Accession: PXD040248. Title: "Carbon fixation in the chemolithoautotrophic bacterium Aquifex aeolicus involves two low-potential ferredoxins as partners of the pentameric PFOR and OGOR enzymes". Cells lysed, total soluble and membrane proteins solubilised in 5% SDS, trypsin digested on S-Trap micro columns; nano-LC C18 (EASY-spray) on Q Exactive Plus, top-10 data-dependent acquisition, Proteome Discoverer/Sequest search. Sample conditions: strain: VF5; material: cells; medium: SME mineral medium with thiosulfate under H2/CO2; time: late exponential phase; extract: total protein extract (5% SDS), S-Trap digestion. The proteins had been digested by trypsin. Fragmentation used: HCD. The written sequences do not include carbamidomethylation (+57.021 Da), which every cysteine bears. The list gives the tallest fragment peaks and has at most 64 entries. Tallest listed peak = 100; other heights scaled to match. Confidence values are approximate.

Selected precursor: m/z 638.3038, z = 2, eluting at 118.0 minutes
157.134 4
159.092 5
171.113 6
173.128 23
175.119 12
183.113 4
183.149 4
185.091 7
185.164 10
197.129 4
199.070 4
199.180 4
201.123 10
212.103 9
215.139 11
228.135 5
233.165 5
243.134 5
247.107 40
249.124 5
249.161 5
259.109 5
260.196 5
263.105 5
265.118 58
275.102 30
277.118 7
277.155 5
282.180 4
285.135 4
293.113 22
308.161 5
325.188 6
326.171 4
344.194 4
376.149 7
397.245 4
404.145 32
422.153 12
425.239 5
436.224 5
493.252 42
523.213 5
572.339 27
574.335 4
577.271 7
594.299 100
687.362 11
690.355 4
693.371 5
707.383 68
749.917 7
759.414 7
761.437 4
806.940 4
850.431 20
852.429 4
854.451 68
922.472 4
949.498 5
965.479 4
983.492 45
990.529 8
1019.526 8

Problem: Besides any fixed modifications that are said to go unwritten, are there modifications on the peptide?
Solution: Modifications to report: none.

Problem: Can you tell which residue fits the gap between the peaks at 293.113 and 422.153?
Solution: The residue matching the gap of 129.040 is glutamate (E), residue mass 129.043.

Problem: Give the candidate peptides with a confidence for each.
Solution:
* EYEFLTGNFR 99%

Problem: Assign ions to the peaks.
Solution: y1 175.12, int LT-H2O 197.13, int LT 215.14, int EF-CO 249.12, int EF-H2O 259.11, a2 265.12, b2-H2O 275.10, int EF 277.12, b2 293.11, b3-H2O 404.15, b3 422.15, y4 493.25, y5-NH3 577.27, y5 594.30, y6-NH3 690.36, y6 707.38, y7 854.45, y8-H2O 965.48, y8 983.49
Apparently also in the isolation window: GNPALVNDDPYGQGWIAK, 3+, precursor 638.98. Ions: y5 574.34, y7 759.41, y8 922.47, y9 1019.53